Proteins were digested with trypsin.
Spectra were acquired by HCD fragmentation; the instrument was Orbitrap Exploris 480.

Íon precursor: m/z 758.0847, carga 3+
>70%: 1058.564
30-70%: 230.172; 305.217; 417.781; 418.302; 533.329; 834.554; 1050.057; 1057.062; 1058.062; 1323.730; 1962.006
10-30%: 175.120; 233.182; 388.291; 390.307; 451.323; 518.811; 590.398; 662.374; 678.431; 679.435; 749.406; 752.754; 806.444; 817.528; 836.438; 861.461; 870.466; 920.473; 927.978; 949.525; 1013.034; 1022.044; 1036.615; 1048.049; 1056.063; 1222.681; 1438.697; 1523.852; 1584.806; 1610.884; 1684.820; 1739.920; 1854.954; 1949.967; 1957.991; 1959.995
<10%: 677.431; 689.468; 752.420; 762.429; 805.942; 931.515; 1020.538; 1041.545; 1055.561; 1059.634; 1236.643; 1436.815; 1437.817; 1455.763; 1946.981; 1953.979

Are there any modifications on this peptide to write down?
Yes. Modification list: a TMTpro tag on the N-terminus and a TMTpro tag on K15.

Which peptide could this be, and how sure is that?
[+304.2071]-IDESSLTGESDQVRK[+304.2071] 99%

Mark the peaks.
intact tag = 305.217, a1 = 390.307, y4^2 = 417.781, b1 = 418.302, y1 = 451.323, y6^2 = 518.811, b2 = 533.329, y2-NH3 = 590.398, b3 = 662.374, y3-NH3 = 689.468, b4 = 749.406, y11^2 = 762.429, y12^2 = 805.942, y12^2+i = 806.444, y4-NH3 = 817.528, y4 = 834.554, b5 = 836.438, y13-H2O^2 = 861.461, y13^2 = 870.466, y14^2 = 927.978, b6-H2O = 931.515, b6 = 949.525, y6 = 1036.615, y8 = 1222.681, b9 = 1236.643, y9 = 1323.730, y10 = 1436.815, y10+i = 1437.817, b11 = 1438.697, y11 = 1523.852, y12 = 1610.884, y13 = 1739.920, y14 = 1854.954

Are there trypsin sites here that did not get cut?
The count is 1, after R14.